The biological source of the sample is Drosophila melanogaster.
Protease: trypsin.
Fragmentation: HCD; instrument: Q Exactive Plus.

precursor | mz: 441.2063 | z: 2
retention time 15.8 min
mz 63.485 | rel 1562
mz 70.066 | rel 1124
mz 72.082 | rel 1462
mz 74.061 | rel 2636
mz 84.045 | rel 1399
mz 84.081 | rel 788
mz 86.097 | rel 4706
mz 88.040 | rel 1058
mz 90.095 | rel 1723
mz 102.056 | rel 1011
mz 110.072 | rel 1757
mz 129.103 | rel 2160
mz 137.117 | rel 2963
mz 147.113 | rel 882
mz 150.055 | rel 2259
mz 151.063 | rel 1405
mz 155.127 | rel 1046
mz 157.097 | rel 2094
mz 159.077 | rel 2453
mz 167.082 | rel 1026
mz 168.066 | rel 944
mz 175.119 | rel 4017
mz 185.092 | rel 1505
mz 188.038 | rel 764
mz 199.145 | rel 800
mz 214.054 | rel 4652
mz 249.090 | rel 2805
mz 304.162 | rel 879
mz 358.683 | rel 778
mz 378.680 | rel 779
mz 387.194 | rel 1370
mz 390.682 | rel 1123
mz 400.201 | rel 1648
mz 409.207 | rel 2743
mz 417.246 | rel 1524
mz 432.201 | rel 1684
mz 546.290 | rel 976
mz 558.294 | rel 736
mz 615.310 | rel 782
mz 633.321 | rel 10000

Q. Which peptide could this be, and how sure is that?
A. TM[Oxidation]SELER 99%

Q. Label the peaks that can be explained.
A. [(175.119, "y1"), (304.162, "y2"), (417.246, "y3"), (546.290, "y4"), (633.321, "y5"), (390.682, "y6^2+"), (249.090, "b2"), (615.310, "y5-H2O"), (358.683, "y6-CH4SO^2+"), (185.092, "b2-CH4SO"), (74.061, "a1"), (409.207, "p-CH4SO^2+"), (432.201, "p-H2O^2+"), (84.045, "imm(E-H2O)"), (86.097, "imm(L/I)"), (102.056, "imm(E)")]

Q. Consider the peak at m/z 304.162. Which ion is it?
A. The ion y2 accounts for m/z 304.162: the last 2 residues (ER), charge 1+.

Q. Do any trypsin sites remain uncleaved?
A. No, none.

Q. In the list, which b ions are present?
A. b2.

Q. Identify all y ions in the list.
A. y1, y2, y3, y4, y5 and y6.